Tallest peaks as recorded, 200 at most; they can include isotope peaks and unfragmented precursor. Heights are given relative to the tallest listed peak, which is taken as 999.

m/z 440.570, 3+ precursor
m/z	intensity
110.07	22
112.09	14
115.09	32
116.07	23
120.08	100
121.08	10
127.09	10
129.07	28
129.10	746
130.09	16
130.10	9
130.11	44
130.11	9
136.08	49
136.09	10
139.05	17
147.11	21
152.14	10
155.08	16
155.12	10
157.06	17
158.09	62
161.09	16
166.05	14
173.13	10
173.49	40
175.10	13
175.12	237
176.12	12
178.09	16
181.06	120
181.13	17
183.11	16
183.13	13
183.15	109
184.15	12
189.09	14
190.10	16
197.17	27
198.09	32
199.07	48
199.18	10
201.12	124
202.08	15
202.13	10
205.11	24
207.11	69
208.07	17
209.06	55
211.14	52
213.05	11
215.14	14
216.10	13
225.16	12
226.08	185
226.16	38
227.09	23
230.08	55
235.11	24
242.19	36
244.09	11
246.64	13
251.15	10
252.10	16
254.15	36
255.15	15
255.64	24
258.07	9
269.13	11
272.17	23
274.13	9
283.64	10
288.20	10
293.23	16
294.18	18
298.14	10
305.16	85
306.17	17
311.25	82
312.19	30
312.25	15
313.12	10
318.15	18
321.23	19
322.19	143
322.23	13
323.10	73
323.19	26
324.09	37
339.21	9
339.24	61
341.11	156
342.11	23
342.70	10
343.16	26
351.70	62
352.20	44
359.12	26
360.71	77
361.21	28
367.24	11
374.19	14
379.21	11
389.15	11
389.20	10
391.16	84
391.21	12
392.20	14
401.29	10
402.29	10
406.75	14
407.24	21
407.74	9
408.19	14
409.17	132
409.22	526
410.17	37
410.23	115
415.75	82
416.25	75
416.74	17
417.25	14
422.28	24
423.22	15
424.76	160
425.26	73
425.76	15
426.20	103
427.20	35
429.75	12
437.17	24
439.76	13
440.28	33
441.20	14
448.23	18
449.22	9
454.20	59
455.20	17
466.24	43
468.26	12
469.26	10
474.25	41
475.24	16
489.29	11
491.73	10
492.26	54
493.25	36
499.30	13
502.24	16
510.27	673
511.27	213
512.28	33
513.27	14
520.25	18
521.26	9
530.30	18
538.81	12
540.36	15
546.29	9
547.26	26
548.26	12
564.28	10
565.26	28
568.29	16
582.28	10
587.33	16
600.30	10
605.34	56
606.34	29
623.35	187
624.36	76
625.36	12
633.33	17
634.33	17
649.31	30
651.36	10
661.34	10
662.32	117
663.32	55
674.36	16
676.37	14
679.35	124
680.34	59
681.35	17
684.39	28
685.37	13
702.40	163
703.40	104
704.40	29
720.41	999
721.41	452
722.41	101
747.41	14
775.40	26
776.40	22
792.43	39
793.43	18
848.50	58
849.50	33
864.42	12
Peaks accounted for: 720.41 y6 | 510.27 y4 | 409.22 y3 | 721.41 y6 iso1 | 175.12 y1 | 511.27 y4 iso1 | 623.35 y5 | 226.08 b2-H2O | 702.40 y6-H2O | 424.76 y7++ | 341.11 b3-H2O | 322.19 y2 | 679.35 b6-H2O | 410.23 y3 iso1 | 183.15 internal PL-CO | 703.40 y6-H2O iso1 | 722.41 y6 iso2 | 120.08 immonium F | 305.16 y2-NH3 | 415.75 y7-H2O++ | 360.71 y6++ | 624.36 y5 iso1 | 416.25 y7-NH3++ | 425.26 y7++ iso1 | 207.11 internal SF-CO | 158.09 y1-NH3 | 351.70 y6-H2O++ | 339.24 internal IKP | 454.20 b4-H2O | 680.34 b6-H2O iso1 | 848.50 y7 | 605.34 y5-H2O | 230.08 internal ND | 492.26 y4-H2O | 211.14 internal PL | 352.20 y6-H2O++ iso1 | 792.43 b7-H2O | 226.16 internal KP | 242.19 internal IK | 849.50 y7 iso1 | 512.28 y4 iso2 | 312.19 internal PLT | 704.40 y6-H2O iso2 | 361.21 y6++ iso1 | 359.12 b3 | 323.19 y2 iso1 | 343.16 internal NDI | 235.11 internal SF | 205.11 y3++ | 255.64 y4++ | 227.09 b2-H2O iso1 | 342.11 b3-H2O iso1 | 530.30 y9-NH3++ | 294.18 internal PLT-H2O | 793.43 b7-H2O iso1 | 306.17 y2-NH3 iso1 | 681.35 b6-H2O iso2 | 455.20 b4-H2O iso1 | 161.09 internal TS-CO | 202.08 internal ND-CO | 425.76 y7++ iso2 | 392.20 y3-NH3 | 189.09 internal TS | 215.14 internal LT | 112.09 immonium R-NH3 | 246.64 y4-H2O++ | 216.10 a2 | 625.36 y5 iso2 | 184.15 internal PL-CO iso1 | 176.12 y1 iso1 | 538.81 y9++ | 391.21 y3-H2O | 244.09 b2 | 121.08 immonium F iso1 | 600.30 b5
Candidates:
1. ENDIKPLTSFR (confident, 99%)
Modified residues: none
Molecular formula: C58H94N16O19
Calculated monoisotopic mass: 1318.6881 Da
Explained intensity: 64%
Bonds covered: 9 of 10
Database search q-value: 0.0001
Species: Homo sapiens

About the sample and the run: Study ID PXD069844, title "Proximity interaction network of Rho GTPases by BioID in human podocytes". Sample from Homo sapiens. Recorded for this sample: material: immortalized podocytes, streptavidin pulldown; treatment: BioID bait Cdc42; genotype: wild type. The digesting enzyme was trypsin. Measured on Orbitrap Fusion.